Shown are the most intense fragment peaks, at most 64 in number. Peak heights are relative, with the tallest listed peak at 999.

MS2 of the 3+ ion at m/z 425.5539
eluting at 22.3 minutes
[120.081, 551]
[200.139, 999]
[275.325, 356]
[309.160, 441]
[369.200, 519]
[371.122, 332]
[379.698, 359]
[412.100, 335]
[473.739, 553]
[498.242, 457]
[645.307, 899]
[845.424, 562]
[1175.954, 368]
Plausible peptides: {"NLTTSLFEHGR": "firm, 99%"}
Share of listed intensity explained: 73%
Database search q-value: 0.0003
Protein: Large ribosomal subunit protein bL17 (rplQ, A0A4P9C891)
Position in protein: 20-30
Residues whose order the peaks leave open: N1-T3, H9-R11
What each peak is: imm(F) = 120.081, a2 = 200.139, y3 = 369.200, y6++ = 379.698, y8++ = 473.739, y4 = 498.242, y5 = 645.307, y7 = 845.424

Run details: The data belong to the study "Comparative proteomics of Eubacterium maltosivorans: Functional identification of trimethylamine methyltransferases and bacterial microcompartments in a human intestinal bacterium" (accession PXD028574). This one is from Eubacterium maltosivorans. Experimental condition: material: cells; medium: basal medium with 2.5 g/L peptone and 2.5 g/L yeast extract; treatment: carnitine; dose: 20 mM; time: late exponential phase. For digestion, trypsin was used. Acquired on Orbitrap Exploris 480 with HCD.